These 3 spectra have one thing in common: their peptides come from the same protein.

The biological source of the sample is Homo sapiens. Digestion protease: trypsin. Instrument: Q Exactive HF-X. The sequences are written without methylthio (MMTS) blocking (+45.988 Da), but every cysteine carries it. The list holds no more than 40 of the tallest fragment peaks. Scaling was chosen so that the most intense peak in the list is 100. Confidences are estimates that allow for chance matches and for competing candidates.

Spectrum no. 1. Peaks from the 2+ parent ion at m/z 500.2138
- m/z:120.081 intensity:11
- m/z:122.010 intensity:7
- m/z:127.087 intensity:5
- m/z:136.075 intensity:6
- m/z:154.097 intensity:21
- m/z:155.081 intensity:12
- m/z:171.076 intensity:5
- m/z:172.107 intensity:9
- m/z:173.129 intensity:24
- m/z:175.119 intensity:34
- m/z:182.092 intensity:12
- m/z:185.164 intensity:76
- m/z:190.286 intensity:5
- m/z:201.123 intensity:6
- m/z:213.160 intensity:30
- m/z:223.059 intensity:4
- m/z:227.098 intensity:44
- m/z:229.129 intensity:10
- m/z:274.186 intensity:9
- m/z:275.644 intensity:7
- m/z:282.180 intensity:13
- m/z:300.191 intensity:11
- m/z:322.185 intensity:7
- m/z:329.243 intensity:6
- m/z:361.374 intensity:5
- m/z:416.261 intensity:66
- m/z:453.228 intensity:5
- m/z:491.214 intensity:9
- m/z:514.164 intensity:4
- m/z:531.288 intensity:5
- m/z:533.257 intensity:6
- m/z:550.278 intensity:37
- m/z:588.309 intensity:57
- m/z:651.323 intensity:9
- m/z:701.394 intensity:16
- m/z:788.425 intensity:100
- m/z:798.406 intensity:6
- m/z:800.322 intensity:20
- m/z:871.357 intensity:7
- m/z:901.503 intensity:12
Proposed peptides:
#1 QACTPMFR (confidence 0.99)
Assignments: 175.12 -> y1, 322.19 -> y2, 453.23 -> y3, 550.28 -> y4, 275.64 -> y4^2+, 651.32 -> y5, 800.32 -> y6, 871.36 -> y7, 533.26 -> y4-NH3, 182.09 -> b2-H2O, 172.11 -> a2, 491.21 -> precursor-H2O^2+, 120.08 -> F immonium

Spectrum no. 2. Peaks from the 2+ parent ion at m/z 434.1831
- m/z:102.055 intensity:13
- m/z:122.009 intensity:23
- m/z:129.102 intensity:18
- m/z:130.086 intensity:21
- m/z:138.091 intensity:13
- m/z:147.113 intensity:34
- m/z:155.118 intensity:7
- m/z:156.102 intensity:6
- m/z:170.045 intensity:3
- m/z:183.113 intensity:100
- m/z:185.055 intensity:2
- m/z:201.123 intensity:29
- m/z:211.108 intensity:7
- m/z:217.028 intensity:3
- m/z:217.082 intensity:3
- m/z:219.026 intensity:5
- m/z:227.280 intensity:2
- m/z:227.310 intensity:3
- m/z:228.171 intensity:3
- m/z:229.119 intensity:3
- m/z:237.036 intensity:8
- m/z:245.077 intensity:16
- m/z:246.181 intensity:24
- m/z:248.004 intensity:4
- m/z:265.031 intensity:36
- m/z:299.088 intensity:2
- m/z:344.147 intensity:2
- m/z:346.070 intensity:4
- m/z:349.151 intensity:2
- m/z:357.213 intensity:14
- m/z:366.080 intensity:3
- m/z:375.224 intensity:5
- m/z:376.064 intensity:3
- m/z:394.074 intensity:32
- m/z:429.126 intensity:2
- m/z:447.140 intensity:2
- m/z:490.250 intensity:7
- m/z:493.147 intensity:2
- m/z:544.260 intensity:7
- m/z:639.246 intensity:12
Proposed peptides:
#1 EVCDEVK (confidence 0.99)
Assignments: 147.11 -> y1, 246.18 -> y2, 375.22 -> y3, 490.25 -> y4, 639.25 -> y5, 229.12 -> b2, 493.15 -> b4, 129.10 -> y1-H2O, 130.09 -> y1-NH3, 228.17 -> y2-H2O, 357.21 -> y3-H2O, 211.11 -> b2-H2O, 102.06 -> a1, 201.12 -> a2, 344.15 -> internal DEV, 376.06 -> internal CDE-H2O, 394.07 -> internal CDE

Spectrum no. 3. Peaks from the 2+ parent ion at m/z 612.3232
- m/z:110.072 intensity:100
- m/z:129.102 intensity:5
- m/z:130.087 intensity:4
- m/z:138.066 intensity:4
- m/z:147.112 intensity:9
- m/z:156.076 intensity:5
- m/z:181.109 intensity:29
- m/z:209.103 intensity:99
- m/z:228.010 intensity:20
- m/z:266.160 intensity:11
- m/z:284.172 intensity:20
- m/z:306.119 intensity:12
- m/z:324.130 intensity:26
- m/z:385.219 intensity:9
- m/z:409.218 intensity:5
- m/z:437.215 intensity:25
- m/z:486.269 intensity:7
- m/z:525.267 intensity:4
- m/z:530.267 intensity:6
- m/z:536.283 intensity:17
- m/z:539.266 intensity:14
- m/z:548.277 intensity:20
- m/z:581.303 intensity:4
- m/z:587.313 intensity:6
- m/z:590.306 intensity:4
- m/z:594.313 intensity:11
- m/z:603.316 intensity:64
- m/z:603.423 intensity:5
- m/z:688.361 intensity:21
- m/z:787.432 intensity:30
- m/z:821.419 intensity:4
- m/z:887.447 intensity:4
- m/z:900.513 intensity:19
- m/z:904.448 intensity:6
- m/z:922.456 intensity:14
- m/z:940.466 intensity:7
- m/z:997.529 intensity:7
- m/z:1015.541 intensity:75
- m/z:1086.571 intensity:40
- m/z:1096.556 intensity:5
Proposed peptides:
#1 HADIVTTTTHK (confidence 0.99)
Assignments: 147.11 -> y1, 284.17 -> y2, 385.22 -> y3, 486.27 -> y4, 587.31 -> y5, 688.36 -> y6, 787.43 -> y7, 900.51 -> y8, 1015.54 -> y9, 1086.57 -> y10, 209.10 -> b2, 324.13 -> b3, 437.22 -> b4, 536.28 -> b5, 940.47 -> b9, 539.27 -> b10^2+, 129.10 -> y1-H2O, 130.09 -> y1-NH3, 266.16 -> y2-H2O, 997.53 -> y9-H2O, 306.12 -> b3-H2O, 821.42 -> b8-H2O, 922.46 -> b9-H2O, 530.27 -> b10-H2O^2+, 181.11 -> a2, 409.22 -> a4, 603.32 -> precursor-H2O^2+, 110.07 -> H immonium

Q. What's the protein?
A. Serine hydroxymethyltransferase, mitochondrial (SHMT2, P34897).

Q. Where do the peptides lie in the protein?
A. EVCDEVK (239-245), HADIVTTTTHK (270-280), QACTPMFR (341-348).

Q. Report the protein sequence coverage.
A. Coverage 5% (26/504 residues).